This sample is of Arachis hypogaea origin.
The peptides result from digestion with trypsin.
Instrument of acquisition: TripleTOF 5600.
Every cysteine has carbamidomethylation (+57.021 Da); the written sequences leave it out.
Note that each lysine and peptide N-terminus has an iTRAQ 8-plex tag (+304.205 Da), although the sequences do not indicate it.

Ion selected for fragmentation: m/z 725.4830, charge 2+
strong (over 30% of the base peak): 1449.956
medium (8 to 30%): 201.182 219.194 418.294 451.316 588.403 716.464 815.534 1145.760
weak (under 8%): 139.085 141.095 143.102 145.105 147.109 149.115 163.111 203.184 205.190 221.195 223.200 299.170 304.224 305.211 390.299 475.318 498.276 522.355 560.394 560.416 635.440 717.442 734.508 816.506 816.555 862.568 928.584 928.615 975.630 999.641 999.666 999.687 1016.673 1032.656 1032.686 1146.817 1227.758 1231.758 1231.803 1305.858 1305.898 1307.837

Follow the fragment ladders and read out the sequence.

The neutral mass of the precursor (m/z 725.4830, 2+) is 1448.951 Da.

y-ion series, C-terminus onward, starting at 19.018 (water plus a proton):
y1 451.316: +432.298 = K(+304.21)
y2 522.355: +71.039 = A
y3 635.440: +113.085 = L/I
y4 734.508: +99.068 = V
y5 862.568: +128.060 = Q
y7 1032.686: +170.118 = a gap consistent with A + V, or G + L/I
From the last y ion up to MH+: 417.27 = L/I with the terminal +304.21

b series from the N-terminal end, starting value H+ (1.007):
b1 418.294: +417.287 = L/I with the terminal +304.21
b2 475.318: +57.024 = G
b3 588.403: +113.085 = L/I
b4 716.464: +128.061 = Q
b5 815.534: +99.070 = V
b6 928.615: +113.081 = L/I
b7 999.641: +71.026 = A
Remaining mass between the last b ion and MH+ - H2O: 432.31 = K(+304.21)

matched_peptide = LGLQVIAK; calculated_mass = 1448.954 Da. The ladders do not distinguish L from I.

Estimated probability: 0.99
Annotation:
- y1, 451.32
- y2, 522.36
- y3, 635.44
- y4, 734.51
- y5, 862.57
- y7, 1032.69
- b1, 418.29
- b2, 475.32
- b3, 588.40
- b4, 716.46
- b5, 815.53
- b6, 928.62
- b7, 999.64
- a1, 390.30
- a3, 560.42
- precursor, 1449.96
- int. GLQ, 299.17
- whole tag, 305.21